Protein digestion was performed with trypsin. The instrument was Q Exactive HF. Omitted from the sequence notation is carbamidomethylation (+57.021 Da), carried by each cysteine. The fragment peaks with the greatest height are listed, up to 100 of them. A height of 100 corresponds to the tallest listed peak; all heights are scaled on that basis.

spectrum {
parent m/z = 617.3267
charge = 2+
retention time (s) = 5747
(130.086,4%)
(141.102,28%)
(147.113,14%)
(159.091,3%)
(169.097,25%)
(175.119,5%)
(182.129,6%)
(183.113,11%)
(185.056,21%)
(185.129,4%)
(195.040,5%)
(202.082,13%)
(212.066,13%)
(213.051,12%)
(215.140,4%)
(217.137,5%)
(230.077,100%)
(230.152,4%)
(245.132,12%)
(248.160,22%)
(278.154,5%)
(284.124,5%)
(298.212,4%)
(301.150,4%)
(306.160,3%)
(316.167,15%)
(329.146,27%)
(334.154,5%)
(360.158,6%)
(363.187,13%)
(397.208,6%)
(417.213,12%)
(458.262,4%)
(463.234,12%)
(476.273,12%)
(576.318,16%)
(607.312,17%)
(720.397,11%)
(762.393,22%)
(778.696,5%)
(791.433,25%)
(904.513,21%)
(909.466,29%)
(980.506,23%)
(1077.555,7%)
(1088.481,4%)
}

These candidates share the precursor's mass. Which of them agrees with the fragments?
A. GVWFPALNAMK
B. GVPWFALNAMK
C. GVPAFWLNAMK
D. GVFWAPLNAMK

(C)
In terms of matched b and y ions, the counts are 5 for A, 6 for B, 8 for C and 5 for D.

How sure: confident
Marked peaks:
147.11 y1+
278.15 y2+
463.23 y4+
576.32 y5+
762.39 y6+
909.47 y7+
980.51 y8+
1077.56 y9+
130.09 y1-NH3+
316.17 int(PAF)
159.09 immonium W